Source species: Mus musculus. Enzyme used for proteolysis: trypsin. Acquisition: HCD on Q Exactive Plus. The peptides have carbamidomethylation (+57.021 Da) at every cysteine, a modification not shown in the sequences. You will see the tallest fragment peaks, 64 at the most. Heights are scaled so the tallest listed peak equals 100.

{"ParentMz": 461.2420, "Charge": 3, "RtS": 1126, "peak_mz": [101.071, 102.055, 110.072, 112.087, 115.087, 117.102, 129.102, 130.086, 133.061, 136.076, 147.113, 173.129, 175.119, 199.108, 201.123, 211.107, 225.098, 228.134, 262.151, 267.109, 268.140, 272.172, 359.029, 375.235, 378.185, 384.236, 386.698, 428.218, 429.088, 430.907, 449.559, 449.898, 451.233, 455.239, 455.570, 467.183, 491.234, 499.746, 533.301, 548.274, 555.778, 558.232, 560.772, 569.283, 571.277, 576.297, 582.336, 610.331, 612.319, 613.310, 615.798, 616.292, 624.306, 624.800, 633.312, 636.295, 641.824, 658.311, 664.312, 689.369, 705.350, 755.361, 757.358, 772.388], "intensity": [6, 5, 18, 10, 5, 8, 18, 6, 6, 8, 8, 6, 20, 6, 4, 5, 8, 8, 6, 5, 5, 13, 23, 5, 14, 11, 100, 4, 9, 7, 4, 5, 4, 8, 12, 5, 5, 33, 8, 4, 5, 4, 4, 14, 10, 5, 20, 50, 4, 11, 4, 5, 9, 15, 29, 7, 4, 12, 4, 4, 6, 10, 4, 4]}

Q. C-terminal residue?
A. R, arginine.

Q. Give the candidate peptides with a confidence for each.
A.
- VQRPEPSCRPR - very high

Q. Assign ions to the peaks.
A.
m/z 175.119: y1
m/z 272.172: y2
m/z 772.388: y6
m/z 386.698: y6 2+
m/z 499.746: y8 2+
m/z 641.824: y10 2+
m/z 428.218: y10 3+
m/z 228.134: b2
m/z 384.236: b3
m/z 610.331: b5
m/z 555.778: b9 2+
m/z 571.277: y4-NH3
m/z 658.311: y5-NH3
m/z 755.361: y6-NH3
m/z 378.185: y6-NH3 2+
m/z 491.234: y8-NH3 2+
m/z 569.283: y9-NH3 2+
m/z 633.312: y10-NH3 2+
m/z 211.107: b2-NH3
m/z 689.369: b6-H2O
m/z 582.336: a5
m/z 455.239: prec-H2O 3+
m/z 455.570: prec-NH3 3+
m/z 101.071: Imm-Q
m/z 102.055: Imm-E
m/z 112.087: Imm-R-NH3